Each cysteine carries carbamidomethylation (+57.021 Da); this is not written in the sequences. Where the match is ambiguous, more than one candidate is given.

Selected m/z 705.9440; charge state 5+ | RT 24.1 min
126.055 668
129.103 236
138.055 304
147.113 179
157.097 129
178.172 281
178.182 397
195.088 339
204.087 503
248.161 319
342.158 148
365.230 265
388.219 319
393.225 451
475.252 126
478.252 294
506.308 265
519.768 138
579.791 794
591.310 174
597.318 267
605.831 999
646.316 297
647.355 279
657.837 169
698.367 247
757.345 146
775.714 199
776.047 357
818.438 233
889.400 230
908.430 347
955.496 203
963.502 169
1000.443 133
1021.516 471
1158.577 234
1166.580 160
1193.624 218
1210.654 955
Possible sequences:
1) GHFHMIVIHHKGGQAHHGTQNPSQDQGNSPSGK, probable, 90%
Modifications: none
Theoretical neutral mass: 3524.6617 Da
Bonds covered: 8 of 32
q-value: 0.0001
Precursor neutral mass: 3524.684 Da
Ion assignments: 129.103: y(1)-H2O, 147.113: y(1), 195.088: b(2), 342.158: b(3), 388.219: y(4), 475.252: y(5), 646.316: y(7), 757.345: y(8)-NH3, 775.714: b(21)³⁺, 776.047: b(21)³⁺ M+1, 889.400: y(9), 1000.443: y(10)-NH3

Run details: Conditions of this sample: organism: Mus musculus; material: brain; treatment: hexosaminidase. The proteins underwent trypsin digestion. The spectra come from Orbitrap Fusion Lumos, and fragmentation was by HCD.